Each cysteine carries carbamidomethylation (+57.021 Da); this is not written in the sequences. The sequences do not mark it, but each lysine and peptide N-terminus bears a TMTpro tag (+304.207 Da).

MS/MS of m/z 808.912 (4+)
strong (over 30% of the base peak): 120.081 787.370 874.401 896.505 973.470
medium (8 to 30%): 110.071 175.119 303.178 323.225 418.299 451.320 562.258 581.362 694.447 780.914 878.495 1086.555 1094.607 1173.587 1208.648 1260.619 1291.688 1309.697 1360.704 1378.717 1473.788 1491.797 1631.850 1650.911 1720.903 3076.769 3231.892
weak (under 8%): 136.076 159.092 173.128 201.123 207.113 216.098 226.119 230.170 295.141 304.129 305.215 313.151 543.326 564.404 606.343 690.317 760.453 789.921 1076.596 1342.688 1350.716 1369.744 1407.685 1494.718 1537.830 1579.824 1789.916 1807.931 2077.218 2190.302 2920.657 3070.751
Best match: IYIDSPTNTSISAASFSSLVSPQGSDGAR
Chance of being right: 99%
Explained intensity: 76%
Bonds covered: 19 of 28
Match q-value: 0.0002
Protein: Sphingomyelin phosphodiesterase 3 (Smpd3, O35049)
Location: 169-197
Protein's organism: Rattus norvegicus
Neutral mass: 3231.619 Da
Stretches of unproven order: D4-S5, P6-T7, S10-A14, G24-D26, G27-A28
Ions assigned: 120.081 imm(F), 136.076 imm(Y), 173.128 internal-SI-CO, 175.119 y1, 201.123 internal-SI, 216.098 internal-TN, 226.119 internal-PQ, 295.141 internal-PTN-H2O, 303.178 y3, 305.215 cleaved tag, 313.151 internal-PTN, 418.299 b1, 562.258 y6, 581.362 b2, 690.317 y7, 694.447 b3, 787.370 y8, 874.401 y9, 878.495 b5-H2O, 896.505 b5, 973.470 y10, 1076.596 b7-H2O, 1086.555 y11, 1094.607 b7, 1173.587 y12, 1208.648 b8, 1260.619 y13, 1291.688 b9-H2O, 1309.697 b9, 1378.717 b10-H2O, 1407.685 y14, 1491.797 b11-H2O, 1494.718 y15, 1579.824 b12-NH3, 1720.903 b14-H2O, 1807.931 b15-H2O

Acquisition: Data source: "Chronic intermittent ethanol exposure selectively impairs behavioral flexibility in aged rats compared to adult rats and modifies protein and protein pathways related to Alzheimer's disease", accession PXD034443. Material from Rattus norvegicus was analysed. Sample details: material: hippocampus; time: young adult (8 weeks old at start); tmt mix: ethanol gavage and water gavage rats; fraction: 8. Proteins were digested with trypsin. The instrument used was Q Exactive HF.